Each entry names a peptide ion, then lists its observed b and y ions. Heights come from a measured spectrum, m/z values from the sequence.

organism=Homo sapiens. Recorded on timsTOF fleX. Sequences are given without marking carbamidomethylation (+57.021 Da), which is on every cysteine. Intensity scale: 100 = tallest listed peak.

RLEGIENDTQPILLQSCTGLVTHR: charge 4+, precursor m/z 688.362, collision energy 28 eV
<peaks>
413.226 ... 33 y3
456.257 ... 48 b4
464.230 ... 53 b8 2+
514.754 ... 82 b9 2+
515.759 ... 30 y9 2+
569.341 ... 52 b5
578.783 ... 65 b10 2+
636.330 ... 47 y11 2+
682.399 ... 36 y6
683.852 ... 32 b12 2+
692.872 ... 50 y12 2+
698.383 ... 69 b6
749.414 ... 49 y13 2+
797.940 ... 100 y14 2+
812.426 ... 52 b7
861.970 ... 62 y15 2+
912.493 ... 54 y16 2+
927.453 ... 47 b8
943.478 ... 57 y8
1028.501 ... 34 b9
1030.510 ... 41 y9
1156.559 ... 54 b10
1158.568 ... 51 y10
1271.652 ... 6 y11
</peaks>

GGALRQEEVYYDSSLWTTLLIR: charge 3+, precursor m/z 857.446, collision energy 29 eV
<peaks>
288.203 ... 37 y2
401.287 ... 73 y3
508.319 ... 100 y8 2+
514.371 ... 29 y4
552.278 ... 34 b10 2+
615.419 ... 60 y5
633.809 ... 67 b11 2+
691.323 ... 49 b12 2+
716.466 ... 36 y6
778.355 ... 51 b14 2+
902.546 ... 72 y7
978.460 ... 37 b17 2+
1015.630 ... 46 y8
1085.526 ... 28 b19 2+
1103.548 ... 32 b10
1189.694 ... 34 y10
1198.610 ... 27 b21 2+
</peaks>

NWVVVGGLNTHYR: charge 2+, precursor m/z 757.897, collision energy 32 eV
<peaks>
301.130 ... 28 b2
338.182 ... 10 y2
400.198 ... 43 b3
499.266 ... 39 b4
576.289 ... 18 y4
598.335 ... 26 b5
655.356 ... 5 b6
690.332 ... 34 y5
712.378 ... 22 b7
803.416 ... 21 y6
825.462 ... 23 b8
860.437 ... 38 y7
917.459 ... 58 y8
1016.527 ... 100 y9
1115.596 ... 12 y10
1214.664 ... 33 y11
1340.675 ... 34 b12
</peaks>

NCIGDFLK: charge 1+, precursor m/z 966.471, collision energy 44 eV
<peaks>
275.081 ... 99 b2
388.165 ... 44 b3
407.265 ... 46 y3
560.213 ... 64 b5
579.314 ... 74 y5
692.398 ... 67 y6
707.282 ... 64 b6
820.366 ... 100 b7
852.428 ... 46 y7
</peaks>